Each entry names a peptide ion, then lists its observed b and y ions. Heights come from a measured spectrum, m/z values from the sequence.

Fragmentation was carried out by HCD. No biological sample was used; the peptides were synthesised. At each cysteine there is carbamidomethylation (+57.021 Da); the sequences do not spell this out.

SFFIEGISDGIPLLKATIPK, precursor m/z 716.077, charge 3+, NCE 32
```text
147.113	5 (y1)
235.108	81 (b2)
244.166	82 (y2)
357.250	4 (y3)
382.176	77 (b3)
458.297	1 (y4)
490.829	41 (y9(2+))
495.260	8 (b4)
529.334	8 (y5)
547.371	1 (y10(2+))
575.882	10 (y11(2+))
624.303	2 (b5)
633.395	4 (y12(2+))
657.429	9 (y6)
676.911	27 (y13(2+))
681.324	3 (b6)
733.453	7 (y14(2+))
761.964	37 (y15(2+))
770.513	6 (y7)
826.485	41 (y16(2+))
883.027	18 (y17(2+))
956.561	10 (y18(2+))
980.650	100 (y9)
1053.489	1 (b10)
1093.734	2 (y10)
1150.756	9 (y11)
1265.783	4 (y12)
1352.815	10 (y13)
1522.920	1 (y15)
```

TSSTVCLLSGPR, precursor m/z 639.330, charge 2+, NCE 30
```text
175.119	2 (y1)
189.087	20 (b2)
272.172	3 (y2)
276.119	2 (b3)
329.193	18 (y3)
377.167	4 (b4)
401.716	4 (y7(2+))
416.225	28 (y4)
451.250	5 (y8(2+))
476.235	2 (b5)
529.309	24 (y5)
545.290	1 (y10(2+))
642.393	22 (y6)
749.350	1 (b7)
802.424	100 (y7)
901.492	34 (y8)
1002.540	19 (y9)
1089.572	27 (y10)
1176.604	3 (y11)
```

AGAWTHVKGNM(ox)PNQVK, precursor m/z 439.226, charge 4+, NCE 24
```text
129.066	9 (b2)
147.113	3 (y1)
200.103	1 (b3)
246.181	1 (y2)
293.171	2 (y5(2+))
366.689	1 (y6(2+))
374.240	1 (y3)
390.522	1 (b11(3+))
423.224	5 (y11(3+))
452.221	1 (y8(2+))
456.907	5 (y12(3+))
460.887	1 (b13(3+))
488.283	1 (y4)
511.762	1 (b10(2+))
516.269	3 (y9(2+))
518.933	15 (y13(3+))
542.612	28 (y14(3+))
561.619	100 (y15(3+))
565.803	6 (y10(2+))
585.336	13 (y5)
634.332	10 (y11(2+))
684.856	14 (y12(2+))
690.828	1 (b13(2+))
732.371	1 (y6)
754.857	1 (b14(2+))
777.896	4 (y13(2+))
903.435	1 (y8)
1031.530	1 (y9)
```

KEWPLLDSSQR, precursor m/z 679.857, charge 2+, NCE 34
```text
175.119	9 (y1)
258.145	9 (b2)
303.178	1 (y2)
390.210	2 (y3)
444.224	26 (b3)
458.248	15 (y8(2+))
477.242	34 (y4)
528.772	1 (b9(2+))
541.277	1 (b4)
551.288	12 (y9(2+))
592.269	14 (y5)
654.361	1 (b5)
705.353	18 (y6)
767.445	1 (b6)
818.437	13 (y7)
882.472	2 (b7)
915.489	100 (y8)
1101.569	21 (y9)
1230.611	11 (y10)
```

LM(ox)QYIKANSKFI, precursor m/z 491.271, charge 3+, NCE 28
```text
132.102	32 (y1)
261.127	57 (b2)
279.170	59 (y2)
389.185	18 (b3)
404.240	23 (y7(2+))
407.265	7 (y3)
460.782	14 (y8(2+))
494.297	13 (y4)
542.313	30 (y9(2+))
552.249	28 (b4)
606.343	70 (y10(2+))
608.340	14 (y5)
665.333	8 (b5)
670.855	11 (b11(2+))
679.377	27 (y6)
679.860	100 (y11(2+))
807.472	29 (y7)
920.556	14 (y8)
1083.620	8 (y9)
```

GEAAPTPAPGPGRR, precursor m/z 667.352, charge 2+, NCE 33
```text
175.119	24 (y1)
187.071	22 (b2)
258.108	76 (b3)
329.146	19 (b4)
404.233	29 (y8(2+))
426.198	4 (b5)
454.757	2 (y9(2+))
485.294	3 (y4)
503.283	66 (y10(2+))
527.246	7 (b6)
538.802	22 (y11(2+))
542.316	2 (y5)
574.320	100 (y12(2+))
638.841	2 (y13(2+))
639.369	22 (y6)
695.336	5 (b8)
710.406	2 (y7)
807.458	22 (y8)
908.506	6 (y9)
1005.559	32 (y10)
1076.596	2 (y11)
1147.633	2 (y12)
1159.585	14 (b13)
```

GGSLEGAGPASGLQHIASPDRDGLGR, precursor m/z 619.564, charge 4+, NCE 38
```text
175.119	100 (y1)
202.082	24 (b3)
337.191	40 (y6(2+))
402.246	70 (y4)
443.230	15 (y8(2+))
517.273	27 (y5)
522.265	48 (y10(2+))
560.292	27 (y16(3+))
578.807	41 (y11(2+))
616.322	22 (y18(3+))
635.329	22 (y19(3+))
647.337	62 (y12(2+))
673.374	21 (y6)
711.366	31 (y13(2+))
767.908	11 (y14(2+))
788.401	20 (y7)
796.419	54 (y15(2+))
839.935	66 (y16(2+))
875.453	48 (y17(2+))
923.980	13 (y18(2+))
952.490	14 (y19(2+))
```